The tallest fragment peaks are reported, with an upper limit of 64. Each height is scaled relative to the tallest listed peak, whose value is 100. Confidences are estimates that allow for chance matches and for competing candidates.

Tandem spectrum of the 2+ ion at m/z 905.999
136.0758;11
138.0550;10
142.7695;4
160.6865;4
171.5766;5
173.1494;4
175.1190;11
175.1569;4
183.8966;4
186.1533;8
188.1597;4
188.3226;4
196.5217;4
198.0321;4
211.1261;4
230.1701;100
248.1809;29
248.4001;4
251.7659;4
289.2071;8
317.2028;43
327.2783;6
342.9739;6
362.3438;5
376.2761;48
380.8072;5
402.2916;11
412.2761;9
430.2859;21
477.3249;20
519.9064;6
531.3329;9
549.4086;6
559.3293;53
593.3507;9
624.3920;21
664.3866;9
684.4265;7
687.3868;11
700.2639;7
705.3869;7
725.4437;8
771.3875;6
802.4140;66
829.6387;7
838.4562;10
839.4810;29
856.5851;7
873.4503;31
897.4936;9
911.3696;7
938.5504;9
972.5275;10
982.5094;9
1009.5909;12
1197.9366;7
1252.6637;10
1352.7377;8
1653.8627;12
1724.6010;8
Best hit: (+229.16)-SIEQDAVNTFTK(+229.16), probability 99%
Mods: a TMT 6/10/11-plex tag on the N-terminus and a TMT 6/10/11-plex tag on K12 | Chemical formula: C74[13C]8H133N17[15N]2O26 | Calculated mass: 1809.9878 Da | Explained intensity: 66% | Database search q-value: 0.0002 | Measured neutral mass: 1809.983 Da
Fragment ions:
376.28,y1 +K(+229.16)
477.32,y2 +T
624.39,y3 +F
725.44,y4 +T
839.48,y5 +N
938.55,y6 +V
1009.59,y7 +A
1252.66,y9 +QD
317.20,b1 +(+229.16)-S
430.29,b2 +I
559.33,b3 +E
687.39,b4 +Q
802.41,b5 +D
873.45,b6 +A
972.53,b7 +V
412.28,b2-H2O
289.21,a1
402.29,a2
531.33,a3
897.49,prec-NH3(2+)
230.17,cleaved tag

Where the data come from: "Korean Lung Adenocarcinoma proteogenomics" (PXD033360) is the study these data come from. The specimen is from Homo sapiens. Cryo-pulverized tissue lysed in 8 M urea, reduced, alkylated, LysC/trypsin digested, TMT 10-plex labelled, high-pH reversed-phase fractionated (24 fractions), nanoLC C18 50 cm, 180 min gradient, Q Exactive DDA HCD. Experimental condition: material: lung tissue; clinical group: never-smoker lung adenocarcinoma without EGFR or ALK alteration; extract: tryptic peptides, high-pH reversed-phase fraction, global proteome; fraction: 13. Protein digestion was performed with trypsin. Peptides were fragmented with HCD and the spectra were recorded on Q Exactive.